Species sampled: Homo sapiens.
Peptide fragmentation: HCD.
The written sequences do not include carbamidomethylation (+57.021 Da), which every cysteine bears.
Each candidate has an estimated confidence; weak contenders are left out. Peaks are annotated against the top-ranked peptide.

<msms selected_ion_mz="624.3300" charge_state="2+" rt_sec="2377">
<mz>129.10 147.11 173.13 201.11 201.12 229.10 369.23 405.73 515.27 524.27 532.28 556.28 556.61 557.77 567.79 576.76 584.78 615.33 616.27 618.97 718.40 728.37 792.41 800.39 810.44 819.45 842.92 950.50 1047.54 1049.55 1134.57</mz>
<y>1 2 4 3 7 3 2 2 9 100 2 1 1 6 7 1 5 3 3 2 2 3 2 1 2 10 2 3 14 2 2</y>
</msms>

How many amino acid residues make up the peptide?
Length: 11 residues.

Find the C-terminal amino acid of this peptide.
That is lysine (K).

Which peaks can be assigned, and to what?
y1 +K: 147.11
y6: 718.40
y7 +T: 819.45
y9 +PM: 1047.54
y9++: 524.27
y10 +S: 1134.57
y10++: 567.79
b2 +LS: 201.12
y1-H2O: 129.10
y9-H2O++: 515.27
a2: 173.13
parent-H2O++: 615.33
internal PM-CO: 201.11
internal PM: 229.10

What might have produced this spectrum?
LSPMTEEIVTK
Certainty: confident

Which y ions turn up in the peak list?
y1, y6, y7, y9 and y10.

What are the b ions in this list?
b2.